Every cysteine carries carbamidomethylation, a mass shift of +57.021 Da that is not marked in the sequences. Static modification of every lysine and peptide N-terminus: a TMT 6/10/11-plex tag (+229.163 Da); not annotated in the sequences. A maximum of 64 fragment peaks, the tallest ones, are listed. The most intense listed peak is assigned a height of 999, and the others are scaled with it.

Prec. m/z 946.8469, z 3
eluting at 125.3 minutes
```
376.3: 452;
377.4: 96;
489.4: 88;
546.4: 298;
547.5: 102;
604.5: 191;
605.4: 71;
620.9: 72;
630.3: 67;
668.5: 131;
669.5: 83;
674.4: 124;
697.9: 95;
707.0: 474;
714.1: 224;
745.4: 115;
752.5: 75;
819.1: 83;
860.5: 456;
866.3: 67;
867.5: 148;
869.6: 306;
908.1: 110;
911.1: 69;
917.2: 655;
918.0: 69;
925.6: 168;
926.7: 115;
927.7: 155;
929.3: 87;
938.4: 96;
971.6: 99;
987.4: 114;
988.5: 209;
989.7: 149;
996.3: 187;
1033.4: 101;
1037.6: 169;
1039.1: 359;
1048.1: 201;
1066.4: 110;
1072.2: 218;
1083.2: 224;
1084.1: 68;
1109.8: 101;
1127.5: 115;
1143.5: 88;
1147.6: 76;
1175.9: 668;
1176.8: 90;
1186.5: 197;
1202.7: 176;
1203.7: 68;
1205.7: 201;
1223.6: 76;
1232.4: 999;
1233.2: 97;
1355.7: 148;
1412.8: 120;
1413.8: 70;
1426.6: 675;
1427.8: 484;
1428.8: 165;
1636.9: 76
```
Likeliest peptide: TWSPPAEELDAPLTLQDAQGLK 0.99
Monoisotopic mass: 2837.5217 Da | Precursor error: -1.0 ppm | Explained intensity: 67% | Bond coverage: 13 of 21 | From protein: Fanconi anemia group G protein (FANCG, O15287) | Location: 183-204 | Order not shown by the fragments: T1-S3, P4-E8, P12-L13, T14-L15
Peaks accounted for: 1232.4 b21++ | 1426.6 b11+ | 1175.9 b20++ | 917.2 b15-H2O++ | 1427.8 b11+ 13C | 707.0 y11++ | 860.5 y6+ | 376.3 y1+ | 869.6 b14++ or b6+ | 546.4 y3+ | 1083.2 b18++ | 714.1 b11++ | 988.5 y7+ | 604.5 b3+ | 1202.7 y9+ | 989.7 y7+ 13C | 1355.7 b10+ | 674.4 y4+ | 1412.8 y11+ | 1127.5 b8+ | 745.4 y5+ | 547.5 y3+ 13C | 971.6 y7-NH3+ | 377.4 y1+ 13C | 489.4 y2+ | 819.1 b13++ | 1636.9 b13+ | 1147.6 b19++ | 620.9 b9++ | 605.4 b3+ 13C | 1413.8 y11+ 13C | 1203.7 y9+ 13C

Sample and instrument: This sample is of Homo sapiens origin. Sample conditions: fraction: 2. Digest: trypsin. Instrument and fragmentation method: Orbitrap Fusion Lumos, CID. Low-resolution MS/MS; allow 0.5 m/z on fragment masses.